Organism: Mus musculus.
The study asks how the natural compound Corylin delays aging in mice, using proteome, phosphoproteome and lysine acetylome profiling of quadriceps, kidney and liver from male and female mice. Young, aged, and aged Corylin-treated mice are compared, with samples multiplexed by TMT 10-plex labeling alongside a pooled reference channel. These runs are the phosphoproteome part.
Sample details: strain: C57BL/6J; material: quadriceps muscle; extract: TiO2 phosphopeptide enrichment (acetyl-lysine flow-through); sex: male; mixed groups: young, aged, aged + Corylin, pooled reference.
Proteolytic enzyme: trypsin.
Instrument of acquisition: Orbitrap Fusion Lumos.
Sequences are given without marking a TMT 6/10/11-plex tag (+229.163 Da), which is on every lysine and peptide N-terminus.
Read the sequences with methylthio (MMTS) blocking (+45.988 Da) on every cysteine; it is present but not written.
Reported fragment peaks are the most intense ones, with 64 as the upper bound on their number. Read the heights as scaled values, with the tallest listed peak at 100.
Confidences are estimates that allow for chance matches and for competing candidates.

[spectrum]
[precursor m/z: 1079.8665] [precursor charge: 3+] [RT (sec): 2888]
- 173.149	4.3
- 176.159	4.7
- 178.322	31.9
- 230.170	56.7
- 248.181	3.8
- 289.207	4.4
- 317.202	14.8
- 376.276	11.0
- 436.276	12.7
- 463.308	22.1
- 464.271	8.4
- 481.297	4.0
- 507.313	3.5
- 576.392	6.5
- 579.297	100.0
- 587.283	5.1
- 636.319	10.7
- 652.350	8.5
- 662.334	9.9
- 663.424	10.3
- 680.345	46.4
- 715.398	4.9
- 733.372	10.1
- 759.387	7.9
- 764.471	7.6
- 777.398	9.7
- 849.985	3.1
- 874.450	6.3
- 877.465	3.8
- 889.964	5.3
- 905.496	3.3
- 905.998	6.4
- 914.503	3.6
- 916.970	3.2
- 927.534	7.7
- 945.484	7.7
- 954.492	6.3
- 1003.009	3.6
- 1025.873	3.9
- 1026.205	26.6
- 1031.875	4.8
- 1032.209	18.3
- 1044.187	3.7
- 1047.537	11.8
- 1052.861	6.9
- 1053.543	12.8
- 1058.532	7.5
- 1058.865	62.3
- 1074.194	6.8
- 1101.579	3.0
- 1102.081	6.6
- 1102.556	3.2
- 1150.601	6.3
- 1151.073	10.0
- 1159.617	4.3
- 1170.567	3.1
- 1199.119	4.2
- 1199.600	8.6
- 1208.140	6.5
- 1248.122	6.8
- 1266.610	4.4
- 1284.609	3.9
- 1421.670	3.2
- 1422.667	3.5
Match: SFDTPPPPM[Oxidation]DEKHNY[Phospho]YTSISK
Estimated confidence: 90%
Alternatives: SFDTPPPPM[Oxidation]DEKHNYY[Phospho]TSISK (5%)
Same sequence; the site is what is uncertain.
Molecular formula: C134[13C]12H221N29[15N]3O46PS
Calculated monoisotopic mass: 3236.5710 Da
Error: +2.1 ppm
Share of listed intensity explained: 55%
Protein match: Phosphoglycerate mutase 2 (Pgam2, O70250)
Species: Mus musculus
Neutral mass: 3236.578 Da
Ion assignments, taking the likeliest candidate: {"230.170": "cleaved tag", "289.207": "a1", "317.202": "b1", "376.276": "y1", "436.276": "a2", "463.308": "y2", "464.271": "b2", "576.392": "y3", "579.297": "b3", "652.350": "a4", "662.334": "b4-18", "663.424": "y4", "680.345": "b4", "759.387": "b5-18", "764.471": "y5", "777.398": "b5", "874.450": "b6", "889.964": "y10(2+)", "927.534": "y6", "945.484": "y11-18(2+)", "954.492": "y11(2+)", "1058.532": "parent-64(3+)", "1074.194": "parent-17(3+)", "1170.567": "y7", "1284.609": "y8", "1421.670": "y9", "1422.667": "y9 M+1"}